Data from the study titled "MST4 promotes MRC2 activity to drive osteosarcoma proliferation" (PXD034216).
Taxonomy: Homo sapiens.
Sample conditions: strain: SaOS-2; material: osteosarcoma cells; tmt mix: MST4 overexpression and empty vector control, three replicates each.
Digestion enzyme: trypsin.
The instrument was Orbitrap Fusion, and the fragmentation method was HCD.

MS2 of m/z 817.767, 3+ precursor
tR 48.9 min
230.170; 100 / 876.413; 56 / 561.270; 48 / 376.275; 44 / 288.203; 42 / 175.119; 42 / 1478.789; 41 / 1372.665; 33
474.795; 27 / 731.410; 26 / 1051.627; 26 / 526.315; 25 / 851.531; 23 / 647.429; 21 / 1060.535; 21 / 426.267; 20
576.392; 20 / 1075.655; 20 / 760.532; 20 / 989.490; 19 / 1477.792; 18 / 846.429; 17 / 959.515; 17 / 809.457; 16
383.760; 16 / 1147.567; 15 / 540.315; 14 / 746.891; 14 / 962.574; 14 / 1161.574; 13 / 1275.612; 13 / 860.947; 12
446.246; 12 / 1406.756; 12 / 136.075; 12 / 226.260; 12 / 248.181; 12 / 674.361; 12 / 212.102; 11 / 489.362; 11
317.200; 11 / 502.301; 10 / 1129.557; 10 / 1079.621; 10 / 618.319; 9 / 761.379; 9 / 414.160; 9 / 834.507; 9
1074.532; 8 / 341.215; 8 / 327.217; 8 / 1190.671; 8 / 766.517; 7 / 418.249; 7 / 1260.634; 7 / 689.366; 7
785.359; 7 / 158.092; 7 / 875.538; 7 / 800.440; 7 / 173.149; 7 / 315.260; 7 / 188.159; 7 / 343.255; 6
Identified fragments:
  175.119 y1 +R
  618.319 y5
  731.410 y6 +L
  846.429 y7 +D
  959.515 y8 +I
  1074.532 y9 +D
  1161.574 y10 +S
  1275.612 y11 +N
  1372.665 y12 +P
  341.215 b4++
  851.531 b6 +LG
  426.267 b6++
  474.795 b7++ +P
  1079.621 b8 +M
  540.315 b8++
  746.891 b12++
  860.947 b14++ +ID
  158.092 y1-NH3
  834.507 b6-NH3
  1051.627 a8
  414.160 internal PNSD
  230.170 tag ion
Putative peptide: (tmt)-RTPPLGPMPNSDIDLSNLER (99%)
Modifications: a TMT 6/10/11-plex tag on the N-terminus; Elemental formula: C102[13C]4H176N29[15N]O34S; Calculated mass: 2450.2790 Da; Matched intensity: 40%; Cleavages seen: 12 of 19; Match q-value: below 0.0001; Source protein: Large ribosomal subunit protein mL38 (MRPL38, Q96DV4); Organism: Homo sapiens; Measured neutral mass: 2450.279 Da